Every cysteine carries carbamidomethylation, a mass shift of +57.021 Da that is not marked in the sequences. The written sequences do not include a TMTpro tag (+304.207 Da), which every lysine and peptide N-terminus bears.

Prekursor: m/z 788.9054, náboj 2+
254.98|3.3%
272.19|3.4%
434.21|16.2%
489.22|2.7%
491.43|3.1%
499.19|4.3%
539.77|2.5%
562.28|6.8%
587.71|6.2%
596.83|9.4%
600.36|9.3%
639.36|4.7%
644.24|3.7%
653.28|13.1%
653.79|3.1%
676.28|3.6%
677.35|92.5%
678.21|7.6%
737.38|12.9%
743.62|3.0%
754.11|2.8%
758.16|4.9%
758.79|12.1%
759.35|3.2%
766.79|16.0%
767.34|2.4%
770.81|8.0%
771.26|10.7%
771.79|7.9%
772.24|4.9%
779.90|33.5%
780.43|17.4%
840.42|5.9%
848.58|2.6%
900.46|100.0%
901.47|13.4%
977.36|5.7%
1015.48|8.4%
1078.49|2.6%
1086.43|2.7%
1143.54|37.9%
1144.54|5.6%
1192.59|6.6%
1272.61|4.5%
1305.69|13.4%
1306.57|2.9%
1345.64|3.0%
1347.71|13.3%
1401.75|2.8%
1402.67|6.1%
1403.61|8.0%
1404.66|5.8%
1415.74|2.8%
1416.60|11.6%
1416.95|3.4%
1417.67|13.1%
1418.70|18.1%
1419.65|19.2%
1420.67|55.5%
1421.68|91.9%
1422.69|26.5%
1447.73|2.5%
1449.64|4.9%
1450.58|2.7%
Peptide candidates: {"EGADYHTNLPR": "99%"}
PTMs: only the fixed ones; Formula: C62[13C]7H106N18[15N]2O22; Monoisotopic mass: 1575.7966 Da; Matched intensity: 50%; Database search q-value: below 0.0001; Protein match: Methyltransferase domain-containing protein (KY5_1944c, A0A291Q5S7); Protein positions: 146-156; Precursor neutral mass: 1575.796 Da; Residues the ladder does not order: none
Explained peaks: 272.19: y2; 434.21: b1; 499.19: y4; 562.28: b3; 596.83: b8^2; 600.36: y5; 653.28: b9^2; 677.35: b4; 678.21: b4 iso1; 737.38: y6; 779.90: parent-H2O^2; 840.42: b5; 900.46: y7; 901.47: y7 iso1; 977.36: b6; 1015.48: y8; 1078.49: b7; 1086.43: y9; 1143.54: y10; 1144.54: y10 iso1; 1192.59: b8; 1305.69: b9; 1306.57: b9 iso1; 1402.67: b10

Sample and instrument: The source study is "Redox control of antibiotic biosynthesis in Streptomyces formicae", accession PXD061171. The sample was prepared from Streptomyces formicae. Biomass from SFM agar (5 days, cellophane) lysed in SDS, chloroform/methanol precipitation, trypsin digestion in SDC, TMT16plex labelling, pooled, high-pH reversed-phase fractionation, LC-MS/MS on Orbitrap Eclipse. Experimental condition: material: whole-cell biomass; medium: SFM agar; time: 5 days growth. Cleaved with trypsin. Instrument and fragmentation method: Orbitrap Eclipse, CID. Low-resolution MS/MS; allow 0.5 m/z on fragment masses.